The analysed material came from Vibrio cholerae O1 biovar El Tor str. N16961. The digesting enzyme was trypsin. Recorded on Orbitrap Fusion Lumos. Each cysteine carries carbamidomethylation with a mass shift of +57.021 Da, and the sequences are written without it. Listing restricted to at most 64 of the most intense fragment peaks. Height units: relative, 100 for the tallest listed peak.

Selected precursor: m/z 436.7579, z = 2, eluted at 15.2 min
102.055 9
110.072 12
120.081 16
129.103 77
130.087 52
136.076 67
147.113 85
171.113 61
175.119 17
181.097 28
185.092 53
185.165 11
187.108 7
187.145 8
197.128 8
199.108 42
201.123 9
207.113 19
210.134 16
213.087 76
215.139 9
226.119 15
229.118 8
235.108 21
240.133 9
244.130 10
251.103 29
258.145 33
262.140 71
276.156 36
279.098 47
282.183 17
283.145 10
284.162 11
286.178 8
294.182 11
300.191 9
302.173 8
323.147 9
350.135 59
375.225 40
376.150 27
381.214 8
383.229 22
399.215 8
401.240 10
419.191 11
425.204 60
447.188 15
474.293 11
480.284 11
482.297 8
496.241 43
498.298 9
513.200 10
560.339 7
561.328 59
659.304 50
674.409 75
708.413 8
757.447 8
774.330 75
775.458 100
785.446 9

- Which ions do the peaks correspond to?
  y1 (147.113), y2 (276.156), y3 (375.225), y4 (474.293), y5 (561.328), y6 (674.409), y7 (775.458), b2 (199.108), b5 (498.298), y1-H2O (129.103), y1-NH3 (130.087), y2-H2O (258.145), y7-H2O (757.447), b2-H2O (181.097), b3-H2O (294.182), b4-H2O (381.214), b5-H2O (480.284), a2 (171.113), LSV-H2O internal (282.183), TLS-H2O internal (284.162), SVV internal (286.178), LSV internal (300.191), TLS internal (302.173), TLSV internal (401.240), imm. E (102.055)

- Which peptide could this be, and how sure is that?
  1) PTLSVVEK [very high]